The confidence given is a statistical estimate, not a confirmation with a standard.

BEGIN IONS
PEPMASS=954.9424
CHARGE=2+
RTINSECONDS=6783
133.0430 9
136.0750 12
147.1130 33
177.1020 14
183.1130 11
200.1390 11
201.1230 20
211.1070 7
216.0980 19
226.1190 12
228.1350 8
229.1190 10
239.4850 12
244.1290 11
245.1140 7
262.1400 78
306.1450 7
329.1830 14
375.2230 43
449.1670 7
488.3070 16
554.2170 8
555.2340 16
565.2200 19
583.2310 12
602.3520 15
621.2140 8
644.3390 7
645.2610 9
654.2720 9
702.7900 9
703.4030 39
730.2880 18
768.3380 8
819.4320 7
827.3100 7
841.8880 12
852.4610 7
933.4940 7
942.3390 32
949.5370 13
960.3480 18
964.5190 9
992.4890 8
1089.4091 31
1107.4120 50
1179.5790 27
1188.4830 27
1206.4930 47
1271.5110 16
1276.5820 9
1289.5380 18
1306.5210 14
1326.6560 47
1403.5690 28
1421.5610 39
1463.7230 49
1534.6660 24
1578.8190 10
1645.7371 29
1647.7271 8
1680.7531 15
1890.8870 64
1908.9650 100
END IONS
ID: EVGC[+57.0215]HFDDFVTNLIDK - confident, 99%
Elemental formula: C84H125N21O28S; Precursor mass error: -1.1 ppm; Matched intensity: 70%; Backbone bonds with an ion: 12 of 15; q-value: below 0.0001; From protein: Sterol O-acyltransferase 1 (Soat1, O70536); Position in protein: 63-78; Taxon: Rattus norvegicus
Explained peaks: {"133.0430": "immonium C(cam)", "147.1130": "y1", "200.1390": "internal-NL-28", "201.1230": "a2", "211.1070": "b2-18", "216.0980": "internal-TN", "228.1350": "internal-NL", "229.1190": "b2", "244.1290": "y2-18", "245.1140": "y2-17", "262.1400": "y2", "329.1830": "internal-TNL", "375.2230": "y3", "488.3070": "y4", "554.2170": "b9^2", "555.2340": "a5", "565.2200": "b5-18", "583.2310": "b5", "602.3520": "y5", "645.2610": "b11-18^2", "654.2720": "b11^2", "702.7900": "b12-17^2", "703.4030": "y6", "730.2880": "b6", "827.3100": "b7-18", "942.3390": "b8-18", "949.5370": "y8", "960.3480": "b8", "1089.4091": "b9-18", "1107.4120": "b9", "1179.5790": "y10", "1188.4830": "b10-18", "1206.4930": "b10", "1289.5380": "b11-18", "1326.6560": "y11", "1403.5690": "b12-18", "1421.5610": "b12", "1463.7230": "y12", "1534.6660": "b13", "1647.7271": "b14", "1680.7531": "y14"}

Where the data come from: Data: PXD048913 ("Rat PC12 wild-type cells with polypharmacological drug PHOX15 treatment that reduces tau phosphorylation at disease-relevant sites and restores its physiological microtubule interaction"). The material is from Rattus norvegicus. Digest: trypsin. Instrument | Q Exactive.